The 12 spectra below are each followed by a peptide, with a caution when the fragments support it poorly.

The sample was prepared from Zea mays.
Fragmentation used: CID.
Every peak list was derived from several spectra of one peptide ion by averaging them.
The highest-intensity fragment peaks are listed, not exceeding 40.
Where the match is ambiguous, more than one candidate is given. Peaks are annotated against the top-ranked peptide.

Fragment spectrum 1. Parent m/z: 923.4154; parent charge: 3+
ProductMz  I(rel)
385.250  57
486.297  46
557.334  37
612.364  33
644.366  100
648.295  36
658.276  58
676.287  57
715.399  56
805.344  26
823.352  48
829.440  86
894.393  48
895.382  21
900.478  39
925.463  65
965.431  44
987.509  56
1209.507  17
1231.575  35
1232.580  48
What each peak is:
385.250 y3
486.297 y4
557.334 y5
644.366 y6
715.399 y7
829.440 y8
900.478 y9
987.509 y10
1231.575 y12
676.287 b7
823.352 b8
894.393 b9
965.431 b10
658.276 b7-H2O
805.344 b8-H2O
648.295 a7
895.382 b9 isotope
1232.580 y12 isotope
Peptide: EMTGSGIFAAGGEAEEDESANASATPIR
Estimated probability: 0.90
Alternative assignments: none

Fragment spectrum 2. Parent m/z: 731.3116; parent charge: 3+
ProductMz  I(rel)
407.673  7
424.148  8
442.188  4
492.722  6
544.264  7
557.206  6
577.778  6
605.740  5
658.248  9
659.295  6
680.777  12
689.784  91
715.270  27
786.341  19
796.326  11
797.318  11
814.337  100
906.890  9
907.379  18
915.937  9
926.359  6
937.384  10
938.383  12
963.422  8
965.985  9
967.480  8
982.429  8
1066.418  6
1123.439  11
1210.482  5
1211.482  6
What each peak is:
544.264 y4
659.295 y5
937.384 y7
1066.418 y8
1123.439 y9
1210.482 y10
605.740 y10++
689.784 y12++
424.148 b4
658.248 b6
715.270 b7
814.337 b8
407.673 b8++
982.429 b10
680.777 y12-H2O++
796.326 b8-H2O
797.318 b8-NH3
786.341 a8
442.188 internal PASGE
557.206 internal PASGED
938.383 y7 isotope
1211.482 y10 isotope
Peptide: GNHDSFGVPASGEDYDFYSK
Estimated probability: 0.99
Alternative assignments: none

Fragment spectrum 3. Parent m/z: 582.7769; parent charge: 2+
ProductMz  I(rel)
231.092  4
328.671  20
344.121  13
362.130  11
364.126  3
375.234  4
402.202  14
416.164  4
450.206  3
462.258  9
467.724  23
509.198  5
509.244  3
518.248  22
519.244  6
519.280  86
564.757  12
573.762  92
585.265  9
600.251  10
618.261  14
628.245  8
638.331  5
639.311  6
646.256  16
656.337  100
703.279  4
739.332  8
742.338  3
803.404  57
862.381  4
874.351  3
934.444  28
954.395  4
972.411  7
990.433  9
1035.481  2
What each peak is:
375.234 y3
462.258 y4
519.280 y5
656.337 y6
328.671 y6++
803.404 y7
402.202 y7++
934.444 y8
467.724 y8++
1035.481 y9
518.248 y9++
231.092 b2
362.130 b3
509.198 b4
646.256 b5
703.279 b6
990.433 b9
638.331 y6-H2O
639.311 y6-NH3
509.244 y9-H2O++
344.121 b3-H2O
628.245 b5-H2O
972.411 b9-H2O
618.261 a5
573.762 prec-H2O++
416.164 internal MFH
Peptide: ETMFHGSTVR
Estimated probability: 0.99
Alternative assignments: none

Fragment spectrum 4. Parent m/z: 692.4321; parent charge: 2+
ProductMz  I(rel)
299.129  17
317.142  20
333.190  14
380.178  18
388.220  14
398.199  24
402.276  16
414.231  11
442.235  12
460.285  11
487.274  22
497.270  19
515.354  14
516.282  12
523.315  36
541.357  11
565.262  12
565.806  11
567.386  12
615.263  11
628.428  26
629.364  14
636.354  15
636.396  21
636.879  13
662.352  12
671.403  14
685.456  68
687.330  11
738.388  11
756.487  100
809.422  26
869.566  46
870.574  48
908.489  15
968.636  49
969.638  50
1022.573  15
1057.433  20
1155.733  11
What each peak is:
402.276 y4
515.354 y5
628.428 y6
685.456 y7
756.487 y8
869.566 y9
968.636 y10
317.142 b4
299.129 b4-H2O
398.199 b5-H2O
497.270 b6-H2O
738.388 b9-H2O
870.574 y9 isotope
969.638 y10 isotope
Peptide: GTASVVLAGLLAALK
Estimated probability: 0.99
Alternative assignments: none

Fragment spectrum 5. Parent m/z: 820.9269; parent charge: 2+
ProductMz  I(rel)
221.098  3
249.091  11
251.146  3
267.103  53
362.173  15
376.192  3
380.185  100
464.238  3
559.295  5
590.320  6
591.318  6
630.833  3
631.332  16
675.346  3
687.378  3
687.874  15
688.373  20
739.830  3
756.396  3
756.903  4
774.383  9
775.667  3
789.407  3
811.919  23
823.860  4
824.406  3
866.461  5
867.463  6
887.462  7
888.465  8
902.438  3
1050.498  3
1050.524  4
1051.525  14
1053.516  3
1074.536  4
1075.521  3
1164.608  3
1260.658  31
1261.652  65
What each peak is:
559.295 y5
888.465 y8
1051.525 y9
1164.608 y10
1261.652 y11
631.332 y11++
687.874 y12++
756.396 y13++
267.103 b2
380.185 b3
590.320 b5
866.461 b7
249.091 b2-H2O
362.173 b3-H2O
811.919 prec-H2O++
251.146 internal HI
688.373 y12++ isotope
756.903 y13++ isotope
867.463 b7 isotope
Peptide: EHIPIYITN(deam)PMVGR
Estimated probability: 0.99
Alternative assignments: none

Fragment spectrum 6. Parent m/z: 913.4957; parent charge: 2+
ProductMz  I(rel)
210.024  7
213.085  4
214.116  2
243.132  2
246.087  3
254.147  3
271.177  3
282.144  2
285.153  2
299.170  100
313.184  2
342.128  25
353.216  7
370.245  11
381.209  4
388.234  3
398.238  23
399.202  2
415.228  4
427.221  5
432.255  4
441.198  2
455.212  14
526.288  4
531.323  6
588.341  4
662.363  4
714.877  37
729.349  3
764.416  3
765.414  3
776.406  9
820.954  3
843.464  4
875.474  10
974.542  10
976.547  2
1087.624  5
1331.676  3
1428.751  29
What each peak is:
432.255 y3
531.323 y4
662.363 y5
776.406 y6
875.474 y7
974.542 y8
1087.624 y9
1428.751 y12
714.877 y12++
764.416 y13++
820.954 y14++
299.170 b3
398.238 b4
415.228 y3-NH3
282.144 b3-NH3
381.209 b4-NH3
271.177 a3
370.245 a4
213.085 internal PD
214.116 internal VN
243.132 internal EI
246.087 internal NM
313.184 internal VVN
342.128 internal PDE
441.198 internal VPDE
455.212 internal PDEI
Peptide: GQLVPDEIVVNMVKER
Estimated probability: 0.99
Alternative assignments: none

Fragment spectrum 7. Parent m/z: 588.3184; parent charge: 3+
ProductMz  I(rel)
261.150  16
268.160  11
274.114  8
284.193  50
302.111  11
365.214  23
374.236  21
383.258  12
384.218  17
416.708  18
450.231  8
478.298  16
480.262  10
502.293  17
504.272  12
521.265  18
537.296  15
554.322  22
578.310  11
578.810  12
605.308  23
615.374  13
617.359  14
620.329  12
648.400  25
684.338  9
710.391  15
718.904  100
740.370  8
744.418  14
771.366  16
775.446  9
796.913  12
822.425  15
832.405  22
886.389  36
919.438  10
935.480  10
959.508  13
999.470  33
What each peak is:
374.236 y3
521.265 y4
684.338 y5
771.366 y6
886.389 y7
999.470 y8
605.308 y10++
740.370 y13++
796.913 y14++
284.193 b3
383.258 b4
554.322 b6
620.329 y5-CH4SO
935.480 y8-CH4SO
537.296 b6-NH3
384.218 internal LVGN
Peptide: GILVGNPLLDSYM(ox)NLK
Estimated probability: 0.99
Alternative assignments: none

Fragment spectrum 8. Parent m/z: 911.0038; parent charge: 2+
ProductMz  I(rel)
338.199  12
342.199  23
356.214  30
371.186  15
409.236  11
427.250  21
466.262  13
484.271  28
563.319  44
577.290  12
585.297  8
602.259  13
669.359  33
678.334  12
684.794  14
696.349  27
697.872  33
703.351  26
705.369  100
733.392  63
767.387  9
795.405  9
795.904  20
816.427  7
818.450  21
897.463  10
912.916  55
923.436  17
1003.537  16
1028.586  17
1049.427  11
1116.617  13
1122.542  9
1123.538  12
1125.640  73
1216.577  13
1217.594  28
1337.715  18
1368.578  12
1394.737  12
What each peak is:
705.369 y7
818.450 y8
1028.586 y10
1125.640 y11
563.319 y11++
1337.715 y13
669.359 y13++
1394.737 y14
697.872 y14++
733.392 y15++
356.214 b3
427.250 b4
484.271 b5
696.349 b7
1003.537 b10
1116.617 b11
409.236 b4-H2O
678.334 b7-H2O
Peptide: ELIAGPDPPILPSSSSLK
Estimated probability: 0.90
Alternative assignments: none

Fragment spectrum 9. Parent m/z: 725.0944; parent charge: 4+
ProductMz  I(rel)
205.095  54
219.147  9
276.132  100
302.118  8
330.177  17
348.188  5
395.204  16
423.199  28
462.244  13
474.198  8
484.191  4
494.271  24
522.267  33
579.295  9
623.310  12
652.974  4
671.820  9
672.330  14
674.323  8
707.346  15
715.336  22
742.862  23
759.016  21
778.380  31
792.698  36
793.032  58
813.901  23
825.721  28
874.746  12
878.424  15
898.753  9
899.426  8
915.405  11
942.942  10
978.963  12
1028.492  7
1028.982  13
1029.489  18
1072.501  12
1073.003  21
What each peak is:
462.244 y4
915.405 y8
1028.492 y9
671.820 y12++
707.346 y13++
742.862 y14++
778.380 y15++
813.901 y16++
878.424 y17++
942.942 y18++
1028.982 y20++
1072.501 y21++
715.336 y21+++
759.016 y22+++
792.698 y23+++
825.721 y24+++
874.746 y25+++
205.095 b2
276.132 b3
423.199 b4
522.267 b5
623.310 b6
395.204 a4
494.271 a5
330.177 internal FVT-H2O
348.188 internal FVT
793.032 y23+++ isotope
1029.489 y20++ isotope
1073.003 y21++ isotope
Peptide: GFAFVTMSTAEEAAAAADKLNSHDVMGR
Estimated probability: 0.99
Alternative assignments: none

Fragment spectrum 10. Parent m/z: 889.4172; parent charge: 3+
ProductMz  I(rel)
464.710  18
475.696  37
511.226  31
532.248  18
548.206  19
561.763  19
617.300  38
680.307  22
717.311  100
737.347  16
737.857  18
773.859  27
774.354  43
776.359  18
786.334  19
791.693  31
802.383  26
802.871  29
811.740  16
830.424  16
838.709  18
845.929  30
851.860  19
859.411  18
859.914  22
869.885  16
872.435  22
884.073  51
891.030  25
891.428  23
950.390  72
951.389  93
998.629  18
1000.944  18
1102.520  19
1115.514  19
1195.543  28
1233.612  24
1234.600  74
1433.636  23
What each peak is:
950.390 y7
475.696 y7++
532.248 y8++
1433.636 y12
717.311 y12++
511.226 b10++
1233.612 b12
617.300 b12++
773.859 b15++
802.383 b16++
1102.520 b11-H2O
774.354 b15++ isotope
802.871 b16++ isotope
Peptide: ELGESAHEAPVLPTDGLPDDFDWR
Estimated probability: 0.60
Alternative assignments: anything else 0.40

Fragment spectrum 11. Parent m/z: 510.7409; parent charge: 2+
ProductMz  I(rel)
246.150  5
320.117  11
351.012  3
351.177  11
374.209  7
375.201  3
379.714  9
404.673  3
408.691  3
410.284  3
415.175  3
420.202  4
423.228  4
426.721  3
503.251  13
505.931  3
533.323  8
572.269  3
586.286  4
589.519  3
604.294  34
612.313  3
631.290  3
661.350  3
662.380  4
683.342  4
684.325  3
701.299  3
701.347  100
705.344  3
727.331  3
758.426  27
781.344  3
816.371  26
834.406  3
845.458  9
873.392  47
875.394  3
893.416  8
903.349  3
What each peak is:
246.150 y2
374.209 y3
503.251 y4
604.294 y5
701.347 y6
351.177 y6++
816.371 y7
408.691 y7++
873.392 y8
320.117 b3
586.286 y5-H2O
683.342 y6-H2O
684.325 y6-NH3
Peptide: FGDPTEQAR
Estimated probability: 0.99
Alternative assignments: none

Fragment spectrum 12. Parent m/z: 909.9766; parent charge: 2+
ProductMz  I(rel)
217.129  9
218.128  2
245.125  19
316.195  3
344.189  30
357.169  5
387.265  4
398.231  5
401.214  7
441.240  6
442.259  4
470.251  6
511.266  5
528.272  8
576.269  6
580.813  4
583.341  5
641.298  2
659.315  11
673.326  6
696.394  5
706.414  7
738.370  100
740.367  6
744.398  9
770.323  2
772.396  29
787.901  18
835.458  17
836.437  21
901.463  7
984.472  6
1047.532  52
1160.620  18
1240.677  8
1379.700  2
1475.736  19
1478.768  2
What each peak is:
387.265 y3
706.414 y6
835.458 y7
1047.532 y9
1160.620 y10
580.813 y10++
1475.736 y13
738.370 y13++
787.901 y14++
836.437 y15++
245.125 b2
344.189 b3
441.240 b4
528.272 b5
659.315 b6
772.396 b7
984.472 b9
641.298 b6-H2O
217.129 a2
316.195 a3
744.398 a7
901.463 prec-NH3++
218.128 a2 isotope
Peptide: FPVPSMLPDEAFTVIR
Estimated probability: 0.99
Alternative assignments: none